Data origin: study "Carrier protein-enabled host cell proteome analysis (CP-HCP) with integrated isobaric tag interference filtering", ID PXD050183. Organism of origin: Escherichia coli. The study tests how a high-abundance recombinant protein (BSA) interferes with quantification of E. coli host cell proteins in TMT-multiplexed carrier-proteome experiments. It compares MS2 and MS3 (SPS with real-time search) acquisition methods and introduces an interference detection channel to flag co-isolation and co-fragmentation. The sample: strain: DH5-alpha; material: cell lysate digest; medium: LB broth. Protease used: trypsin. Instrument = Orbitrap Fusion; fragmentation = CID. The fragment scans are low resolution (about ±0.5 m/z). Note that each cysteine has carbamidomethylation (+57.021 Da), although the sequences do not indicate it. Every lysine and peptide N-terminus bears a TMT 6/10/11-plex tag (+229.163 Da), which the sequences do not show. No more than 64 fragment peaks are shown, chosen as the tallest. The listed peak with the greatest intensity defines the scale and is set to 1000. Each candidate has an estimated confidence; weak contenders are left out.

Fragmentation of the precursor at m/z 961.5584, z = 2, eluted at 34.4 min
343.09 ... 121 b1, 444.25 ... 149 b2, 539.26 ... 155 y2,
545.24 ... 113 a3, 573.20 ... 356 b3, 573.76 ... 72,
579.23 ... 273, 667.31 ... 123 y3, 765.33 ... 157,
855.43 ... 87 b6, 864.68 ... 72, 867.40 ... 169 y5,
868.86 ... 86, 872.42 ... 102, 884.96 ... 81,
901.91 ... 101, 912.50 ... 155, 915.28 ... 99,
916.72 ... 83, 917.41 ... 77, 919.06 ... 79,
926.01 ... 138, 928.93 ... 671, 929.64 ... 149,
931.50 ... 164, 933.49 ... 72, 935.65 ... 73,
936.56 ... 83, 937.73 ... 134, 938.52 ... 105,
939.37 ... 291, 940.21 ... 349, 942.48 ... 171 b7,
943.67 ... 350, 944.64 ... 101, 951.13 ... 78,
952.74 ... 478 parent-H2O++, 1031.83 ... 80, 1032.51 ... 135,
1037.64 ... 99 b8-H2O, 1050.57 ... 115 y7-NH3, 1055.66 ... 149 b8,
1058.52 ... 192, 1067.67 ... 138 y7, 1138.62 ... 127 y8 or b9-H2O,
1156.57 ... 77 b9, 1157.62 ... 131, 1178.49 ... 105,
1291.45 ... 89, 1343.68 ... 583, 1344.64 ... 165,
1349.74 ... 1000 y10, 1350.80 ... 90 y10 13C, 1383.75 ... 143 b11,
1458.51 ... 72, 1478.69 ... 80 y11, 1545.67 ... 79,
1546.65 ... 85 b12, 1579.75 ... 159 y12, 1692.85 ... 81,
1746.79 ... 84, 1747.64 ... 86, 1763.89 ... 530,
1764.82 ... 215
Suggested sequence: LTEPNASITVQYK, probability 0.99
Modified residues: only the fixed ones; Theoretical neutral mass: 1921.0926 Da; Precursor error: +5.0 ppm; Matched intensity: 38%; Backbone bonds with an ion: 10 of 12; Protein match: ATP-dependent protease ATPase subunit HslU (hslU, P0A6H6); Neutral mass: 1921.102 Da; Specificity: one end was not made by the enzyme; Stretches of unproven order: P4-A6